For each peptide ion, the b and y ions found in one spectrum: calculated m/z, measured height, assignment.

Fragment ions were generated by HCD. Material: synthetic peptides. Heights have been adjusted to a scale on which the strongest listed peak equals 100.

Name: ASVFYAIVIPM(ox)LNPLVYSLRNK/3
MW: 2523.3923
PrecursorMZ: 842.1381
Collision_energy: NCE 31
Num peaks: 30
147.113 1 y1
159.076 3 b2
258.145 10 b3
261.156 2 y2
405.213 8 b4
417.257 2 y3
530.341 2 y4
545.324 2 y9++
568.277 4 b5
602.346 1 y10++
617.373 5 y5
639.314 5 b6
658.888 1 y11++
732.406 3 y12++
752.398 4 b7
780.436 13 y6
780.932 100 y13++
837.474 27 y14++
851.466 2 b8
879.505 5 y7
887.008 15 y15++
943.550 12 y16++
979.069 13 y17++
1060.600 6 y18++
1061.603 3 b10
1089.641 20 y9
1134.135 2 y19++
1203.684 7 y10
1316.769 5 y11
1560.857 21 y13

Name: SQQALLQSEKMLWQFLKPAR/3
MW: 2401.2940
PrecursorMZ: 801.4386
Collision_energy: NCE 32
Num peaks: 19
175.119 36 y1
216.098 68 b2
343.209 58 y3
344.156 49 b3
415.194 36 b4
471.304 21 y4
528.278 14 b5
584.388 21 y5
709.410 17 y11++
731.456 36 y6
817.448 47 y13++
881.477 40 y14++
938.019 93 y15++
994.561 100 y16++
1030.080 66 y17++
1045.594 20 y8
1094.109 58 y18++
1158.678 23 y9
1289.719 24 y10

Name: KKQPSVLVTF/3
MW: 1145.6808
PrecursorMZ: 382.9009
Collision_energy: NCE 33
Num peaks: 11
129.102 61 b2++
166.086 100 y1
257.197 5 b2
267.134 15 y2
334.708 7 b6++
385.256 8 b3
391.250 9 b7++
569.341 4 b5
668.409 18 b6
781.493 21 b7
880.561 4 b8

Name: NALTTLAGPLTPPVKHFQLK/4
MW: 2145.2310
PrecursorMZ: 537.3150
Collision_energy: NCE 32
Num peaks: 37
147.113 5 y1
186.087 16 b2
260.197 5 y2
268.166 9 y4++
299.171 21 b3
336.695 6 y5++
365.222 3 y9+++
388.255 2 y3
400.219 4 b4
400.742 1 y6++
450.277 1 y7++
468.950 30 y12+++
487.957 6 y13+++
498.803 13 y8++
501.267 6 b5
535.324 7 y4
547.329 100 y9++
597.853 44 y10++
614.351 9 b6
654.391 13 y18+++
654.395 13 y11++
667.382 1 b19+++
672.383 11 y5
685.388 2 b7
702.922 28 y12++
731.432 32 y13++
742.409 2 b8
766.951 21 y14++
800.478 5 y6
823.493 7 y15++
874.017 3 y16++
899.546 2 y7
924.541 1 y17++
996.599 12 y8
1093.652 40 y9
1194.699 4 y10
1307.783 1 y11

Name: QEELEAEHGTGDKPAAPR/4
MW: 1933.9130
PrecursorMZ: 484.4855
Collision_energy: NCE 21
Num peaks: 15
256.153 16 y5++
258.108 4 b2
320.200 3 y6++
369.528 5 y11+++
412.542 3 y12+++
414.246 1 y4
436.221 48 y13+++
479.236 68 y14+++
485.259 100 y10++
511.299 7 y5
516.930 34 y15+++
553.789 4 y11++
559.945 28 y16+++
602.959 2 y17+++
712.818 1 b13++

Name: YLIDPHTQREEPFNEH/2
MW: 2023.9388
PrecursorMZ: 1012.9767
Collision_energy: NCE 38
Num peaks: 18
156.077 100 y1
277.155 38 b2
285.119 11 y2
390.239 2 b3
399.162 12 y3
505.266 4 b4
546.231 3 y4
643.283 18 y5
712.321 5 y11++
739.377 2 b6
760.847 10 y12++
1057.470 2 y8
1185.528 4 y9
1253.627 2 b10
1286.576 17 y10
1382.670 3 b11
1423.635 4 y11
1520.688 16 y12

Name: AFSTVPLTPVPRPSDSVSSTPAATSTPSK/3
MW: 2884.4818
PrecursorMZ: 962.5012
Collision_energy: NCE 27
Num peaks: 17
147.113 1 y1
219.113 3 b2
306.145 1 b3
331.198 3 y3
407.193 3 b4
432.245 1 y4
506.261 6 b5
620.325 1 y6
859.452 5 y9
936.969 3 y19++
1035.029 17 y21++
1085.553 5 y22++
1134.564 1 y12
1142.095 1 y23++
1190.621 100 y24++
1240.156 3 y25++
1320.664 2 y14

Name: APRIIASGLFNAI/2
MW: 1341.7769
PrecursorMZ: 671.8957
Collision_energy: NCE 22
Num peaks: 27
132.102 2 y1
169.097 1 b2
203.139 7 y2
317.182 9 y3
325.198 1 b3
383.732 1 b8++
438.282 1 b4
440.274 5 b9++
464.250 6 y4
513.808 12 b10++
551.366 8 b5
570.830 44 b11++
577.334 1 y5
606.348 100 b12++
622.404 8 b6
634.356 1 y6
636.377 1 y12++
709.436 4 b7
721.388 2 y7
766.457 3 b8
792.425 2 y8
879.541 17 b9
1018.593 1 y10
1026.609 13 b10
1140.652 5 b11
1174.694 1 y11
1211.690 2 b12